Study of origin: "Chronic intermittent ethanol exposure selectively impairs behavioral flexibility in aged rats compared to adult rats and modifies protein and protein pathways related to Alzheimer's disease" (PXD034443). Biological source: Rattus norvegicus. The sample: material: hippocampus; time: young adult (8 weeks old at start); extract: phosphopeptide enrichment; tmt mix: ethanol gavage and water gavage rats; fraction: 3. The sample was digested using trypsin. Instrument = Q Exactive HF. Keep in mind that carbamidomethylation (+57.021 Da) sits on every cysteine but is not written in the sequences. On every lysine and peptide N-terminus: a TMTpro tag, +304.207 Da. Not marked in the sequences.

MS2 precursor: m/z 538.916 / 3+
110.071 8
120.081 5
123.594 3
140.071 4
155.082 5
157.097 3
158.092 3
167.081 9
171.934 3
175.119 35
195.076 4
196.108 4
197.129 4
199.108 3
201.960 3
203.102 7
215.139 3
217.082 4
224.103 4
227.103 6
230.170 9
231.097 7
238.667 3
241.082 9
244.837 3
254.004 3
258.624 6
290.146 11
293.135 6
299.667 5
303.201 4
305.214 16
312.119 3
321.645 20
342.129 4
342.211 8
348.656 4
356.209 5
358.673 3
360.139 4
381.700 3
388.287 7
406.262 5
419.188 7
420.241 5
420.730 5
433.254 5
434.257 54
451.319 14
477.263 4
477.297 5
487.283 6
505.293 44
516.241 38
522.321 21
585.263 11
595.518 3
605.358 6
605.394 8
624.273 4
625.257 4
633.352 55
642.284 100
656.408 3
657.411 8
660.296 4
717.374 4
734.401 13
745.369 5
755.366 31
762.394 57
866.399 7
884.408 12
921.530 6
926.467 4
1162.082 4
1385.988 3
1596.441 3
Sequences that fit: {"EAQELGS[Phospho]PEDR": "99%"}
Elemental formula: C57[13C]7H105N16[15N]2O28P; Backbone bonds with an ion: 8 of 10; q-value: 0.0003; Protein: Rho guanine nucleotide exchange factor 2 (Arhgef2, Q5FVC2); Location: 925-935; Species: Rattus norvegicus
Ion assignments:
y1-NH3 158.092
y1 175.119
int. PE-CO 199.108
int. PE 227.103
y4++ 258.624
y2 290.146
y5-H3PO4++ 293.135
intact tag 305.214
y6-H3PO4++ 321.645
int. PED 342.129
a1 406.262
y3 419.188
b1 434.257
a2 477.297
b2-H2O 487.283
b2 505.293
y4 516.241
y5-H3PO4 585.263
a3 605.358
b3 633.352
y6-H3PO4 642.284
a4 734.401
b4-NH3 745.369
y7-H3PO4 755.366
b4 762.394
y8-H3PO4 884.408